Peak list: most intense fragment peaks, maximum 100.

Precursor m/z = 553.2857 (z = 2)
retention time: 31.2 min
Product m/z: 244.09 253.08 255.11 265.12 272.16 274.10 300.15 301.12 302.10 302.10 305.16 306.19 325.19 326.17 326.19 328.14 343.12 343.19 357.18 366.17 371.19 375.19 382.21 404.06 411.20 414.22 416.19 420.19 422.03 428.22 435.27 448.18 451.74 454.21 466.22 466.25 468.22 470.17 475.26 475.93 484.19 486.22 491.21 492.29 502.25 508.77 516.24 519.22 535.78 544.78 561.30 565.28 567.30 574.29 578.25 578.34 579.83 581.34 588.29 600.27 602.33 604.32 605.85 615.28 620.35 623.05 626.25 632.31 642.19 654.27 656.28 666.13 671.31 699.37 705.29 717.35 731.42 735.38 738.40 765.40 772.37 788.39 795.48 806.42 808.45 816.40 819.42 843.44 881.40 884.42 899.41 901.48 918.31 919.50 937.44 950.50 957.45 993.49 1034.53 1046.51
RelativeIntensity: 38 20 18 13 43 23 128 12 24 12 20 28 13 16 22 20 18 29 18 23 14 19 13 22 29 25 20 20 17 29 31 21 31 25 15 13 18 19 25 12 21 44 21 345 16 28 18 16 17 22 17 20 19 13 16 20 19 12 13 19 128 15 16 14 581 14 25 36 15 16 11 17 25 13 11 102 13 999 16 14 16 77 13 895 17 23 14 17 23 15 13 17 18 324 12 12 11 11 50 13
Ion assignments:
* 435.27 = y3+ +FIR
* 492.29 = y4+ +G
* 620.35 = y5+ +Q
* 735.38 = y6+ +D
* 806.42 = y7+ +A
* 919.50 = y8+ +L
* 1034.53 = y9+ +D
* 300.15 = b3+ +ADL
* 371.19 = b4+ +A
* 486.22 = b5+ +D
* 475.26 = y4-NH3+
* 901.48 = y8-H2O+
* 451.74 = y8-NH3++
* 508.77 = y9-H2O++
* 468.22 = b5-H2O+
* 654.27 = b7-NH3+
* 272.16 = a3+
* 544.78 = precursor-NH3++
* 301.12 = DQG internal
* 448.18 = DQGF internal
Putative peptide: ADLADQGFIR, 99%
Precursor mass error: +0.4 ppm; Backbone bonds with an ion: 7 of 9; Source protein: Biofilm formation and stress response factor BsmA (CCNA_03153, A0A0H3CAW2); Position in protein: 5-14; Taxon: Caulobacter vibrioides; Observed mass: 1104.557 Da

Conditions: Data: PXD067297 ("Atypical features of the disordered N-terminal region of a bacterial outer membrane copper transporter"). Sample source (organism): Caulobacter vibrioides NA1000. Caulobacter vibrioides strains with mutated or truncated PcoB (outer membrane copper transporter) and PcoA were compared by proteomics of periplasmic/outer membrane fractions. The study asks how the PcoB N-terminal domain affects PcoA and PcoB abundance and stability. Experimental condition: strain: NA1000; medium: PYE. The sample was digested using trypsin. Measurements were performed with timsTOF Pro as the instrument.